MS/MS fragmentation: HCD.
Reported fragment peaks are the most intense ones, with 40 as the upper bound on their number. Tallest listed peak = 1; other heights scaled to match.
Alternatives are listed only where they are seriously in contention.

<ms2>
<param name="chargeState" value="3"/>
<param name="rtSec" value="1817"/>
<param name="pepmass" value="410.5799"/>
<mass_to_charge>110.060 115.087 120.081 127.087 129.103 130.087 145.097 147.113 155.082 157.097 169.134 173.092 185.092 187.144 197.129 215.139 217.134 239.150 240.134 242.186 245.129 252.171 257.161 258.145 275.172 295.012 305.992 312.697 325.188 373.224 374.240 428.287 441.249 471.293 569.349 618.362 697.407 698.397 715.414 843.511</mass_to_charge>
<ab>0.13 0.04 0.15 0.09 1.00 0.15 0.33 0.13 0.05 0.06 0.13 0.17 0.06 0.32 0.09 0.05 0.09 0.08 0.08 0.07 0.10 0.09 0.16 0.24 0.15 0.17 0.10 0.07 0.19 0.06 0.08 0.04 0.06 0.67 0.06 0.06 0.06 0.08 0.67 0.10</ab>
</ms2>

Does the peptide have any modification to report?
The answer is no.

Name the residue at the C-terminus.
Lysine, symbol K.

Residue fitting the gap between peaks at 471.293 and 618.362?
With a residue mass of 147.068, phenylalanine (F) matches the gap of 147.069.

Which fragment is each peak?
147.113 y1
275.172 y2
374.240 y3
471.293 y4
618.362 y5
715.414 y6
843.511 y7
173.092 b2
129.103 y1-H2O
130.087 y1-NH3
257.161 y2-H2O
258.145 y2-NH3
155.082 b2-H2O
145.097 a2
169.134 internal PV-CO
187.144 internal TI-CO
197.129 internal PV
215.139 internal TI
217.134 internal PF-CO
242.186 internal IK
245.129 internal PF
325.188 internal PVQ
373.224 internal KPF
441.249 internal PFPV
120.081 immonium F

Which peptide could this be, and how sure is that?
#1 ATTIKPFPVQK	99%

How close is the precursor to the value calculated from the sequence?
Since the calculated m/z is 410.5799, the error works out to -0.1 ppm.